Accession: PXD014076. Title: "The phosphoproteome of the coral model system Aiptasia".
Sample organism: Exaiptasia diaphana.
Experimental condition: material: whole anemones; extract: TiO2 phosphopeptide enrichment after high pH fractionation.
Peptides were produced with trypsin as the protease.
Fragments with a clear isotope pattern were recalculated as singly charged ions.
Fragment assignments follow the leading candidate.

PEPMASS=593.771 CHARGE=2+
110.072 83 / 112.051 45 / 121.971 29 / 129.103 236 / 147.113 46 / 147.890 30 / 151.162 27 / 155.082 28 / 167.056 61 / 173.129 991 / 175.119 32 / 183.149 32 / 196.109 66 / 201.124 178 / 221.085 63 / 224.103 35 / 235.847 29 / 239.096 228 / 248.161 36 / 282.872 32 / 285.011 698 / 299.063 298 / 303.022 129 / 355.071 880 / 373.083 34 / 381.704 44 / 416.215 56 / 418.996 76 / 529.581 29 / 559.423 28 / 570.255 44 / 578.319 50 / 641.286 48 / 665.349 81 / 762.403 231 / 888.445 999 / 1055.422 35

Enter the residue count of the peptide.
Residues: 12.

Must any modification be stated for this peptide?
Yes, record phosphorylation on S4.

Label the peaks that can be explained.
147.113: y1 +K | 248.161: y2 +T | 578.319: y6 | 665.349: y7 +S | 762.403: y8 +P | 381.704: y8^2 | 201.124: b2 +SI | 129.103: y1-18 | 416.215: y9-98^2 | 888.445: y10-98 | 173.129: a2

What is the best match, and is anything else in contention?
SIGS[+79.9663]PSTSAATK, almost certain, 99%

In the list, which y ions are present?
y1, y2, y6, y7 and y8.

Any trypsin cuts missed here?
There are none.

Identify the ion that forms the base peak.
The peak at m/z 888.445 is assigned to y10-98, which represents the last 10 residues (GSPSTSAATK), charge 1+ after loss of phosphoric acid.